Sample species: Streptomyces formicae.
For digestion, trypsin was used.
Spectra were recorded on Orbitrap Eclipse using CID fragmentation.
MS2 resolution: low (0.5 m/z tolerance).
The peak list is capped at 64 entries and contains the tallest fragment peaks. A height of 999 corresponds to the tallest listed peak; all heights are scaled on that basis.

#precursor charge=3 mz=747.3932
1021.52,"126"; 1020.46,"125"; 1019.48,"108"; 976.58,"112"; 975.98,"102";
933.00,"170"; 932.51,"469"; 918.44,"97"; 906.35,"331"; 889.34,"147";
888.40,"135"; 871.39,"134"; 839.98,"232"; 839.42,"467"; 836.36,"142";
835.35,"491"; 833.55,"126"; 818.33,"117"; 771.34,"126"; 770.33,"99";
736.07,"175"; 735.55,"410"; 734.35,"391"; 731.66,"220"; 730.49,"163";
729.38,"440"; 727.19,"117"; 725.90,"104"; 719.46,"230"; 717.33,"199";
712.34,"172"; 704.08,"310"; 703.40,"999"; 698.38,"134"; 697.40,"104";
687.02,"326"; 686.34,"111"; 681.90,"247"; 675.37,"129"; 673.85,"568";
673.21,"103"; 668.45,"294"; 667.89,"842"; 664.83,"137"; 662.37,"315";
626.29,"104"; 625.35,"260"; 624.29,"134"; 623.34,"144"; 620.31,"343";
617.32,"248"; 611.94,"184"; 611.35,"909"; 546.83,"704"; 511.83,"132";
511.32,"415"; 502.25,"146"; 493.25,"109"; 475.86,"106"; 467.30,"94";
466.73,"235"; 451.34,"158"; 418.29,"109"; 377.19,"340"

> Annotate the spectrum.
{"377.19": "y3", "546.83": "b9^2", "611.35": "b10^2", "620.31": "y5", "667.89": "b11^2", "703.40": "b12^2", "717.33": "y6-NH3", "734.35": "y6", "818.33": "y7-NH3", "833.55": "b6-H2O", "835.35": "y7", "836.36": "y7 iso1", "839.42": "b15^2", "906.35": "y8", "932.51": "b16^2", "975.98": "b17^2", "1019.48": "y9", "1021.52": "b8"}

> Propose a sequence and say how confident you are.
{"[TMTpro]-AAVFASVAAELATNGWSDR": "high, 99%"}

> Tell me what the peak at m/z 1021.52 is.
Identity of m/z 1021.52: b8 - the first 8 residues (AAVFASVA), charge 1+.

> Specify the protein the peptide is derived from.
Bacterial transcriptional activator domain-containing protein (KY5_4695, A0A291QE28), residues 565 to 583.